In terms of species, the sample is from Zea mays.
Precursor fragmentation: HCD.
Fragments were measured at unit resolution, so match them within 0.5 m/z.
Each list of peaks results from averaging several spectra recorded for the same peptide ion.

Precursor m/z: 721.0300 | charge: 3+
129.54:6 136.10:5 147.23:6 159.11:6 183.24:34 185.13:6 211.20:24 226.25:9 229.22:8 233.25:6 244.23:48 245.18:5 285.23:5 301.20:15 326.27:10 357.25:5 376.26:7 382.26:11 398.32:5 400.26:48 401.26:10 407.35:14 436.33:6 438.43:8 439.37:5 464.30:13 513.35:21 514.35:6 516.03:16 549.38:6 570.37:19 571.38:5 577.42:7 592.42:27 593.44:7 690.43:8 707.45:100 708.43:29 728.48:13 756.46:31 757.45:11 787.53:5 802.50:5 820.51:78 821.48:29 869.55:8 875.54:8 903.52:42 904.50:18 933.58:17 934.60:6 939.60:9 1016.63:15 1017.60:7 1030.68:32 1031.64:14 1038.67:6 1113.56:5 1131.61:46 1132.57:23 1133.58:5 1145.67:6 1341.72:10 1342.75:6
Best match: DFHIGWFLDPLIN(deam)GQYPK (fairly confident)
Molecular formula: C105H145N23O27
Monoisotopic mass: 2160.0680 Da
Intensity explained: 78%
Explained peaks: 136.10 [imm(Y)] | 147.23 [y1] | 159.11 [imm(W)] | 226.25 [y2-H2O] | 244.23 [y2] | 382.26 [b3-H2O] | 400.26 [b3] | 401.26 [b3 isotope] | 407.35 [y3] | 513.35 [b4] | 514.35 [b4 isotope] | 516.03 [y9++] | 570.37 [b5] | 571.38 [b5 isotope] | 592.42 [y5] | 593.44 [y5 isotope] | 690.43 [y6-NH3] | 707.45 [y6] | 708.43 [y6 isotope] | 756.46 [b6] | 757.45 [b6 isotope] | 787.53 [y13-H2O++] | 802.50 [y7-H2O] | 820.51 [y7] | 821.48 [y7 isotope] | 875.54 [a7] | 903.52 [b7] | 904.50 [b7 isotope] | 933.58 [y8] | 934.60 [y8 isotope] | 1016.63 [b8] | 1017.60 [b8 isotope] | 1030.68 [y9] | 1031.64 [y9 isotope] | 1113.56 [b9-H2O] | 1131.61 [b9] | 1132.57 [b9 isotope] | 1145.67 [y10] | 1341.72 [b11] | 1342.75 [b11 isotope]